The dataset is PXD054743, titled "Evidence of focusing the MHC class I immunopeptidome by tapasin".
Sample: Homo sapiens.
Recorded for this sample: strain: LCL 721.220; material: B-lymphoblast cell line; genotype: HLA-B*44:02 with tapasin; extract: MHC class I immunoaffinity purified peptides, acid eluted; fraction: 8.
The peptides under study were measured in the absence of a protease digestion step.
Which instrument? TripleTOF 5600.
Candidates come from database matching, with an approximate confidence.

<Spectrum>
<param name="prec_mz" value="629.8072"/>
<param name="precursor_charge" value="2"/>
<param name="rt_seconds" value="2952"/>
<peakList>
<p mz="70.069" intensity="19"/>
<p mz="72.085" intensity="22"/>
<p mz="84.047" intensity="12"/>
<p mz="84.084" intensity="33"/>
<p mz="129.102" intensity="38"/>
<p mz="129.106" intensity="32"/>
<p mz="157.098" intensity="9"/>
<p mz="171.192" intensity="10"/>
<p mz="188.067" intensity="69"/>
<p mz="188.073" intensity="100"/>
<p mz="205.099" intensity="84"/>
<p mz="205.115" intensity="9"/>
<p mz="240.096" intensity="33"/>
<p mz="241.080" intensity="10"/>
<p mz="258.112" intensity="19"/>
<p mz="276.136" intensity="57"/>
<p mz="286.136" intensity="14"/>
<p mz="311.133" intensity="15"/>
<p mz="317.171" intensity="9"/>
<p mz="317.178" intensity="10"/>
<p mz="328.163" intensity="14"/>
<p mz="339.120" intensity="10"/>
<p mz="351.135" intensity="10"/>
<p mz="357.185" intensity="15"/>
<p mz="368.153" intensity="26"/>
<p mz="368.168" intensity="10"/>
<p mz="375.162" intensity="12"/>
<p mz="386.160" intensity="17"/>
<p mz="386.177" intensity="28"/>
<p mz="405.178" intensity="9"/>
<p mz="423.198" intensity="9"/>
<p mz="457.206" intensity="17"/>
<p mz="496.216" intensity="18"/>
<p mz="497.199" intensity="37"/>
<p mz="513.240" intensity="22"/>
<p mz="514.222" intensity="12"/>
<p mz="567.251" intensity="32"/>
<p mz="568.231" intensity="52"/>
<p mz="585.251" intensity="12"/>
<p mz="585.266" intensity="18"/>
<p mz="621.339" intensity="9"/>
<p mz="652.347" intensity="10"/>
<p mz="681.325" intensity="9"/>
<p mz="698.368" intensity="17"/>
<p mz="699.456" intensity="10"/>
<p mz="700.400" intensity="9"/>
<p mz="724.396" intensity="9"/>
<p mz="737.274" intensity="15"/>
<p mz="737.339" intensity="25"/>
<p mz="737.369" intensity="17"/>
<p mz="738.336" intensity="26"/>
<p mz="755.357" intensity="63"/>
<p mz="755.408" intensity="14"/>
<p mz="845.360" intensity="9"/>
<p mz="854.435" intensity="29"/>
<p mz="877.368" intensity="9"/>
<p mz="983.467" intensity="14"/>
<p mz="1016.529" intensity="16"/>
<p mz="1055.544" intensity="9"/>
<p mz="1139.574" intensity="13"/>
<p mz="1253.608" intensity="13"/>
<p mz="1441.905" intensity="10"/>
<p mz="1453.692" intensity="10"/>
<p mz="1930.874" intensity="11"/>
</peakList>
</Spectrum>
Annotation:
y1 +W 205.099
y2 +A 276.136
y3 +E 405.178
b2 +QE 258.112
b3 +Q 386.160
b4 +Q 514.222
b5 +A 585.266
b7 +LG 755.357
b8 +V 854.435
b9 +E 983.467
b2-H2O 240.096
b2-NH3 241.080
b3-H2O 368.153
b4-H2O 496.216
b4-NH3 497.199
b5-H2O 567.251
b5-NH3 568.231
b6-NH3 681.325
b7-H2O 737.369
b7-NH3 738.336
internal GV-CO 129.102
internal GV 157.098
internal QQA 328.163
internal EQQA 457.206
Putative peptide: QEQQALGVEAW (confidence 0.99)
Theoretical neutral mass: 1257.5990 Da
Share of listed intensity explained: 48%
Species: Homo sapiens
Precursor neutral mass: 1257.600 Da